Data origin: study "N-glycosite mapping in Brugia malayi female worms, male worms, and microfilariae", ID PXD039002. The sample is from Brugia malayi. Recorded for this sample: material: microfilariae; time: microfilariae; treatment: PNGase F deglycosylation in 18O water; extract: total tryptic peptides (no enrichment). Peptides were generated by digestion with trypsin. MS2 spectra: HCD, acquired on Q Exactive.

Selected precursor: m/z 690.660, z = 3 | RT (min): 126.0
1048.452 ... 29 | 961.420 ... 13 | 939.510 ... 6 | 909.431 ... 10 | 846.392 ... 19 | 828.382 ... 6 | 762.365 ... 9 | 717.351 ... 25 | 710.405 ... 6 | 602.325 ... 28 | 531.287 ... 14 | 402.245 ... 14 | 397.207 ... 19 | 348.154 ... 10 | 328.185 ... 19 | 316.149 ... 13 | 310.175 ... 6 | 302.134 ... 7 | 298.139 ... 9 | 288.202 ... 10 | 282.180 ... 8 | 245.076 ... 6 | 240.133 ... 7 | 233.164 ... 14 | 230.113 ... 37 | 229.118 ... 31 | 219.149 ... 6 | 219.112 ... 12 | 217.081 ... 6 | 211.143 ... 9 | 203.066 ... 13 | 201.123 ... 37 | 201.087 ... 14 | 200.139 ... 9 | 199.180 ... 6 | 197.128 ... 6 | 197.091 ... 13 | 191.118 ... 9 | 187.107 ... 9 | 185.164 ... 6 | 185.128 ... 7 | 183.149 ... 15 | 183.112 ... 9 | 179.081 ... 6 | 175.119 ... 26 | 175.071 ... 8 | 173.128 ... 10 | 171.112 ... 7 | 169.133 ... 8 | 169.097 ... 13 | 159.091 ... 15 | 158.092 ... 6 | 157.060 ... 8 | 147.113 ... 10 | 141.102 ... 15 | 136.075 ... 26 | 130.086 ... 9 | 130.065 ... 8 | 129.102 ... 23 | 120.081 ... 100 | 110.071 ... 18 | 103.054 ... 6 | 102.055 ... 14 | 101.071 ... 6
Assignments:
m/z 175.119: y1+
m/z 288.202: y2+
m/z 402.245: y3+
m/z 531.287: y4+
m/z 602.325: y5+
m/z 717.351: y6+
m/z 846.392: y7+
m/z 961.420: y8+
m/z 1048.452: y9+
m/z 828.382: y14++
m/z 201.123: b2+
m/z 316.149: b3+
m/z 762.365: b7+
m/z 909.431: b8+
m/z 158.092: y1-NH3+
m/z 183.112: b2-H2O+
m/z 298.139: b3-H2O+
m/z 397.207: b4-H2O+
m/z 173.128: a2+
m/z 175.071: int SD-CO
m/z 191.118: int FA-CO
m/z 201.087: int AE
m/z 203.066: int SD
m/z 217.081: int DE-CO
m/z 219.112: int FA
m/z 245.076: int DE
m/z 302.134: int SDV
m/z 348.154: int FAE
m/z 102.055: immonium E
m/z 120.081: immonium F
Proposed peptides: {"LSDVFAEFISDEDAENLR": 0.99}
Share of listed intensity explained: 56%; Order not fixed by the main ion series: L1-S2, F5-E7